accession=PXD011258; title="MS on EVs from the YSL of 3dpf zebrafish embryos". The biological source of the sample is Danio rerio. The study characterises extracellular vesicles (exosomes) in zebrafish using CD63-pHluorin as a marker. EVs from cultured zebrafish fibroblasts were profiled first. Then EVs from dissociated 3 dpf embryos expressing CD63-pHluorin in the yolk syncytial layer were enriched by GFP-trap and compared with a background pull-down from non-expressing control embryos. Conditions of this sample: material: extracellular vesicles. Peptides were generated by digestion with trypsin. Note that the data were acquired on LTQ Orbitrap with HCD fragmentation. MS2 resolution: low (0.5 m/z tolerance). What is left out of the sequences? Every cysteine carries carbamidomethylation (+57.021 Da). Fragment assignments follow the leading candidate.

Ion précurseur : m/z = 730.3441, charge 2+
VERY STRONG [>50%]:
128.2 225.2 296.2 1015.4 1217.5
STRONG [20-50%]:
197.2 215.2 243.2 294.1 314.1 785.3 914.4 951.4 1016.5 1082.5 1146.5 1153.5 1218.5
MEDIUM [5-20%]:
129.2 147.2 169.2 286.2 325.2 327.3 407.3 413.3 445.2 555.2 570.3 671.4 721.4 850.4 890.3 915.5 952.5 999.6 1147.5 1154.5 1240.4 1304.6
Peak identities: 147.2 -> y1 | 294.1 -> y2 | 407.3 -> y3 | 570.3 -> y4 | 671.4 -> y5 | 785.3 -> y6 | 914.4 -> y7 | 1015.4 -> y8 | 1146.5 -> y9 | 1217.5 -> y10 | 1304.6 -> y11 | 243.2 -> b2 | 314.1 -> b3 | 445.2 -> b4 | 890.3 -> b8 | 225.2 -> b2-H2O | 296.2 -> b3-H2O | 128.2 -> a1 | 215.2 -> a2 | 286.2 -> a3 | 721.4 -> precursor-H2O 2+ | 915.5 -> y7 isotope | 1016.5 -> y8 isotope | 1147.5 -> y9 isotope | 1218.5 -> y10 isotope
Peptide call: (+42.01)-LSAMTENTYLM(+15.99)K
Confidence: 85%
Modifications: acetylation on the N-terminus and oxidation on M11; Theoretical neutral mass: 1458.6735 Da; Bonds covered: 11 of 11; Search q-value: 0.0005; Measured neutral mass: 1458.674 Da